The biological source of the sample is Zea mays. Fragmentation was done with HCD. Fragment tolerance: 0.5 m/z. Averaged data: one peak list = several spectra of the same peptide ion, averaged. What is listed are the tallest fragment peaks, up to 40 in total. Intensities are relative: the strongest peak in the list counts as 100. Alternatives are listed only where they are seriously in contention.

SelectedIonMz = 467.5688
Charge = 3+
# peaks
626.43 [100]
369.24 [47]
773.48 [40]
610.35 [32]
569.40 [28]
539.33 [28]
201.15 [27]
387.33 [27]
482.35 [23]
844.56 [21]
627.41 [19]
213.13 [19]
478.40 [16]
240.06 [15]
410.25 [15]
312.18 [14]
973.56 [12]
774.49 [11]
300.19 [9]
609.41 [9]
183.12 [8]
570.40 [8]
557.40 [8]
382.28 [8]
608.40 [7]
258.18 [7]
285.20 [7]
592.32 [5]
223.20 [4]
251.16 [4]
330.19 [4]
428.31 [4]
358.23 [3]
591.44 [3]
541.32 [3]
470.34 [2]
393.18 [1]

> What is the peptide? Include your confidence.
QEAVEAFGSLHGR
Confidence: almost certain

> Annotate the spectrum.
b2 258.18; y5^2+ 285.20; b3-17 312.18; y10^3+ 358.23; y3 369.24; y11^3+ 382.28; y7^2+ 387.33; b4-18 410.25; b4 428.31; y9-18^2+ 478.40; y4 482.35; b5-18 539.33; b5 557.40; y5 569.40; y5 isotope 570.40; y6-18 608.40; y6-17 609.41; b6-18 610.35; y6 626.43; y6 isotope 627.41; y7 773.48; y7 isotope 774.49; y8 844.56; y9 973.56

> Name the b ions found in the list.
b2, b4 and b5.